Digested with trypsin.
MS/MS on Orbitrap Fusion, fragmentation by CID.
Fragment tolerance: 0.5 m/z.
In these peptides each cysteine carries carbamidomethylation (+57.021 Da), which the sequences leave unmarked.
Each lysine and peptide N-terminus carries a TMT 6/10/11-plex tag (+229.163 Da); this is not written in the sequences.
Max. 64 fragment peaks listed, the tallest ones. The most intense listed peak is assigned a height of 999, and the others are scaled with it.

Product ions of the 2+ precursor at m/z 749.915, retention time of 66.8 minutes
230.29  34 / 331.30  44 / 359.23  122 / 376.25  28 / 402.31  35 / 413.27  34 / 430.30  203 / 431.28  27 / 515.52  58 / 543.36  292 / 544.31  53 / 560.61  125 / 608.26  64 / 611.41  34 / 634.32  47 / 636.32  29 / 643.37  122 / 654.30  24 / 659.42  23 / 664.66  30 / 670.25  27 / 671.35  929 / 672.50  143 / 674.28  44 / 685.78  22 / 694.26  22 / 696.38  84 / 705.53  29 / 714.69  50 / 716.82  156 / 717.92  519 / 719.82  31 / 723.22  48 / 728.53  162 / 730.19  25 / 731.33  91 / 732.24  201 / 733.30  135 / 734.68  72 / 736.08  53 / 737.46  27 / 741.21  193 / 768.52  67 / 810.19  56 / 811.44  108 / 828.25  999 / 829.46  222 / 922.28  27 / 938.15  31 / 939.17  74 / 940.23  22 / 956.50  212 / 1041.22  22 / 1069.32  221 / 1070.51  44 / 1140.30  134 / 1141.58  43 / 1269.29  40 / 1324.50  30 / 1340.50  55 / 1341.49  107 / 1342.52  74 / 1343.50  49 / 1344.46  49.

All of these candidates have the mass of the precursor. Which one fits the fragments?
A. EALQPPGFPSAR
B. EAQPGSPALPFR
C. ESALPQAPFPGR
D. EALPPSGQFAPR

A fits best. Matching the b and y ions to the spectrum gives 13 for A, 5 for B, 3 for C and 8 for D.

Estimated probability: 99%
Assigned peaks: a1 331.30; b1 359.23; a2 402.31; y4 or b2 430.30; b3 543.36; b3 isotope 544.31; y6 634.32; a4 643.37; b4-17 654.30; b4 671.35; b4 isotope 672.50; y7 731.33; parent-18^2 741.21; b5 768.52; y8-17 811.44; y8 828.25; y9 956.50; y10 or b8 1069.32; y11 1140.30; b11 1324.50